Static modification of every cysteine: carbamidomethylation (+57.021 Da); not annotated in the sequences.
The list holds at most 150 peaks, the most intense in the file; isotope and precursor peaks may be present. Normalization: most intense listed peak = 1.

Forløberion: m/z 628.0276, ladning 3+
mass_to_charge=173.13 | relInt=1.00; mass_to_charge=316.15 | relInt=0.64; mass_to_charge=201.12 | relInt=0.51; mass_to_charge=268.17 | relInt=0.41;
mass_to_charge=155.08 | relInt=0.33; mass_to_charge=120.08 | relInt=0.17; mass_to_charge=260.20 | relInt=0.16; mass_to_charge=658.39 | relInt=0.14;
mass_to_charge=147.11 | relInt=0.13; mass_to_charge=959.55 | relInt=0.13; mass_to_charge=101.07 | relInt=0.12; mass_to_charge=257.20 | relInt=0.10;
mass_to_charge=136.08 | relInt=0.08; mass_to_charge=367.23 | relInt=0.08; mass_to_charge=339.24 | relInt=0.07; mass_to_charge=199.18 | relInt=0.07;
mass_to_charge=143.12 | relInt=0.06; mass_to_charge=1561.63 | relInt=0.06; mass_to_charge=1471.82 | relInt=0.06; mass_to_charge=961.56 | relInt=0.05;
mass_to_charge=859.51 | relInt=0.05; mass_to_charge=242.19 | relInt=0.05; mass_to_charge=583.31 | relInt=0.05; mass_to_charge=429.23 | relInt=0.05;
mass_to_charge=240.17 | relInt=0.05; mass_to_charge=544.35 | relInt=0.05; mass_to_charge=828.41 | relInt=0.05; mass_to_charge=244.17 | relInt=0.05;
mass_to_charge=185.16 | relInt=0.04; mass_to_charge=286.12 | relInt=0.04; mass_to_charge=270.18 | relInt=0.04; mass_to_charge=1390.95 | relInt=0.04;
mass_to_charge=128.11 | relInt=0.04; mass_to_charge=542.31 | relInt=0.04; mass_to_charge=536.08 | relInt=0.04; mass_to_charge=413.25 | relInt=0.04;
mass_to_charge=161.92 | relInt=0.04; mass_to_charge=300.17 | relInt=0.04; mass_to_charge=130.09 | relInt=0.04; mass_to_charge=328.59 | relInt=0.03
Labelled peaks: 147.11 -> y(1) +K; 260.20 -> y(2) +L; 544.35 -> y(5) +NGI; 658.39 -> y(6) +N; 959.55 -> y(9) +TSL; 201.12 -> b(2) +SL; 316.15 -> b(3) +D; 429.23 -> b(4) +I; 583.31 -> b(6) +PG; 130.09 -> y(1)-NH3; 242.19 -> y(2)-H2O; 173.13 -> a(2); 155.08 -> internal-PG; 268.17 -> internal-IPG; 270.18 -> internal-GLV; 286.12 -> internal-NNG; 367.23 -> internal-PGLV; 101.07 -> imm(Q)
Sequences that fit:
1. SLDIPGLVQTSLNNGILK, probability 99%
Modifications: none
Elemental formula: C83H144N22O27
Calculated mass: 1881.0571 Da
Error: +2.0 ppm
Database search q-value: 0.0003
Source protein: Cytosol non-specific dipeptidase (TPE_1481, S6A3Z7)
Residues: 332-349
Measured neutral mass: 1881.061 Da
Order taken from the database: S1-L2, P5-G6, L7-Q9, T10-L12, N14-I16

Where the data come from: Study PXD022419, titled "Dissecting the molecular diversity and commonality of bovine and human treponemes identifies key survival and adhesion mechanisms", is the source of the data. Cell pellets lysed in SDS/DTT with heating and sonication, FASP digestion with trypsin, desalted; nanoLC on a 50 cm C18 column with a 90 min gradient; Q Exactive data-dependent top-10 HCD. Experimental condition: organism: Treponema pedis; material: cell pellet. Enzyme used for proteolysis: trypsin. The instrument was Q Exactive.